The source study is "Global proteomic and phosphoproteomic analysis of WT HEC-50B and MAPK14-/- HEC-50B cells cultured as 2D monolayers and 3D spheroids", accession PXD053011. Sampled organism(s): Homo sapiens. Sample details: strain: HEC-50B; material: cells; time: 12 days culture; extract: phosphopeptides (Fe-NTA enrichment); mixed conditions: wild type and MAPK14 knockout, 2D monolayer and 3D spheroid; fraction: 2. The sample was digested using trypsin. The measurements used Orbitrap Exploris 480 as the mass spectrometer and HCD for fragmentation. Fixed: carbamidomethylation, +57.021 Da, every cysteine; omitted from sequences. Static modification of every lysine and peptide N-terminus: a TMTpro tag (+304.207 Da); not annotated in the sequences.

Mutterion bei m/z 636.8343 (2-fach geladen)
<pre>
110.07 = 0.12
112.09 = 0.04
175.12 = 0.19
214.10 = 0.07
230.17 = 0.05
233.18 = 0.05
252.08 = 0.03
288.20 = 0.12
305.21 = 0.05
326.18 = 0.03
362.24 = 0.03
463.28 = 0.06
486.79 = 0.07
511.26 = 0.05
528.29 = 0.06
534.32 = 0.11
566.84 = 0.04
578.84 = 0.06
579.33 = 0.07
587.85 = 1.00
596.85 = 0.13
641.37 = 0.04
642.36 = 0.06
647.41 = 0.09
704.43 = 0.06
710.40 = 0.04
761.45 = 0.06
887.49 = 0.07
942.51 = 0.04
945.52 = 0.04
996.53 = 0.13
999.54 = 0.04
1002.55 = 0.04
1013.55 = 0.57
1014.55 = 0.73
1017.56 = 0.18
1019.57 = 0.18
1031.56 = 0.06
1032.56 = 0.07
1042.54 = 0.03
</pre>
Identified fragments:
mz,ion
175.12,y(1) +R
288.20,y(2) +I
362.24,b(1) +G
463.28,b(2) +T
534.32,b(3) +A
647.41,b(4) +L
704.43,b(5) +G
761.45,b(6) +G
528.29,y(6)-H3PO4
641.37,y(7)-H3PO4
887.49,b(8)-H3PO4
587.85,prec-H3PO4²⁺
112.09,imm. R-NH3
305.21,cleaved tag
Peptide matches: {"GTALGGGS[+79.9663]IR": 0.99}
Mods: phosphorylation on S8; Elemental formula: C44[13C]7H91N14[15N]2O19P; Calculated mass: 1271.6560 Da; Precursor error: -1.5 ppm; Matched intensity: 40%; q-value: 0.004; Species: Homo sapiens; Order not shown by the fragments: G7-S8